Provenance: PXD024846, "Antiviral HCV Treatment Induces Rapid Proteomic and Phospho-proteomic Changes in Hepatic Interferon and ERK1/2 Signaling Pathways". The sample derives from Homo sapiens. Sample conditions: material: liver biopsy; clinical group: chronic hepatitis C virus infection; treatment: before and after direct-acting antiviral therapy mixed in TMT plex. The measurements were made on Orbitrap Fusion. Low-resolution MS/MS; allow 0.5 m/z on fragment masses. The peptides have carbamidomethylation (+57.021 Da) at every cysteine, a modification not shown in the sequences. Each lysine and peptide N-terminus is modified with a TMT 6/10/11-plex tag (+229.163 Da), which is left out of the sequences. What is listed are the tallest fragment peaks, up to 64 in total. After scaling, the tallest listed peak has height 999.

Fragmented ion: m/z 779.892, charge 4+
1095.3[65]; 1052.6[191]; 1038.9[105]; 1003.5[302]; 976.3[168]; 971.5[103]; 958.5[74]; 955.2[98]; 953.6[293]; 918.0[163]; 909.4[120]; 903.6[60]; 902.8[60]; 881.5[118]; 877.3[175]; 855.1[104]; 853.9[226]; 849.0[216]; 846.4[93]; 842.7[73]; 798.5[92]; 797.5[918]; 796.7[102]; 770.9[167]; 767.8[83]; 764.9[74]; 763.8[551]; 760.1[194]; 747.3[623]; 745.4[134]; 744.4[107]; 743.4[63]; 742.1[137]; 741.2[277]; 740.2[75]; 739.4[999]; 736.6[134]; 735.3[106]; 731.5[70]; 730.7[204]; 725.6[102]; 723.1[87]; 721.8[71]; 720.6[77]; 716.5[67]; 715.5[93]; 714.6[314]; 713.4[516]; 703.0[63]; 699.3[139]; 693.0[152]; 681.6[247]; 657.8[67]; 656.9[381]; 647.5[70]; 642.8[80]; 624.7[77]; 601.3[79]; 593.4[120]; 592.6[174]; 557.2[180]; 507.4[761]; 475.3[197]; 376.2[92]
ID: M[+15.9949]EGGGAEVHAQLPS[+79.9663]LEGDLRGPDVK
How sure: near certain
Mods: oxidation on M1 and phosphorylation on S14
Formula: C124[13C]8H217N34[15N]2O46PS
Calculated monoisotopic mass: 3115.5415 Da
Source protein: Neuroblast differentiation-associated protein AHNAK (AHNAK, Q09666)
Residues: 5248-5272
Observed mass: 3115.539 Da
Residues the ladder does not order: M1-E7, A10-Q11, P13-D18, L19-R20, G21-D23
Explained peaks:
- 376.2: y1
- 475.3: y2
- 744.4: y5
- 507.4: y7^2+
- 846.4: y13^2+
- 902.8: y14^2+
- 877.3: b7
- 976.3: b8
- 557.2: b9^2+
- 656.9: b11^2+
- 713.4: b12^2+
- 1052.6: b18^2+
- 853.9: y14-H3PO4^2+
- 953.6: y16-H3PO4^2+
- 1095.3: b9-H2O
- 1003.5: b18-H3PO4^2+
- 797.5: y13-H3PO4^2+ or y12^2+